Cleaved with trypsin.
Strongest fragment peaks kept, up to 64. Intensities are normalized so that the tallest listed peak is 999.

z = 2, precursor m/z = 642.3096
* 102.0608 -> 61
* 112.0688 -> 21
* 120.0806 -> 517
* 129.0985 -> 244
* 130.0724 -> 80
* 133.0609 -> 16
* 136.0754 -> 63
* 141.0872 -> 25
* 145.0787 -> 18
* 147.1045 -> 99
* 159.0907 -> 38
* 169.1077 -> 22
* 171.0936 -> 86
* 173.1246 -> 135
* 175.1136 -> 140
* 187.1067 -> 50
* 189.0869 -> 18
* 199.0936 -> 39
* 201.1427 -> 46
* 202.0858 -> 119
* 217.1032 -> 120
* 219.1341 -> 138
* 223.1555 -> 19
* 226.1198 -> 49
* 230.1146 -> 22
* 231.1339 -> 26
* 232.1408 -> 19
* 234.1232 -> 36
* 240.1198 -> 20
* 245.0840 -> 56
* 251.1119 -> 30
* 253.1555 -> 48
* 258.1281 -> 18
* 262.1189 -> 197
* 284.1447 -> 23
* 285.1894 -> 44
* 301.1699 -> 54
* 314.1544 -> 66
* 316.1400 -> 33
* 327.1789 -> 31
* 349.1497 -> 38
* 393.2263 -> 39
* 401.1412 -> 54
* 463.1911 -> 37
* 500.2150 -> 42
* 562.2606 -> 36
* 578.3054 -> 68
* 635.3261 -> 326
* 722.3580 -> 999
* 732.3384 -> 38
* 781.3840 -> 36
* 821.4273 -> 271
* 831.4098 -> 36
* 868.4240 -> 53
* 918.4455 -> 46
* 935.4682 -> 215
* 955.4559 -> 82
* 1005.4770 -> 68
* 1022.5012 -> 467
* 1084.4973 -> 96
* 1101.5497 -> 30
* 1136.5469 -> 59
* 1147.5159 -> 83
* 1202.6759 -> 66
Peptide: FNSNVSGGQAFR
Probability: 99%
Modified residues: none
Chemical formula: C55H82N18O18
Calculated monoisotopic mass: 1282.6054 Da
Precursor error: -0.6 ppm
Intensity explained: 56%
Bond coverage: 8 of 11
Neutral mass: 1282.605 Da
Specificity: one end was not made by the enzyme
Order not fixed by the main ion series: G8-Q9, A10-R12
Ion assignments: 120.08 [immonium F], 187.11 [VS internal], 234.12 [a2+], 262.12 [b2+], 349.15 [b3+], 393.23 [y3+], 463.19 [b4+], 562.26 [b5+], 578.31 [y5+], 635.33 [y6+], 722.36 [y7+], 821.43 [y8+], 918.45 [y9-NH3+], 935.47 [y9+], 1005.48 [y10-NH3+], 1022.50 [y10+], 1136.55 [y11+]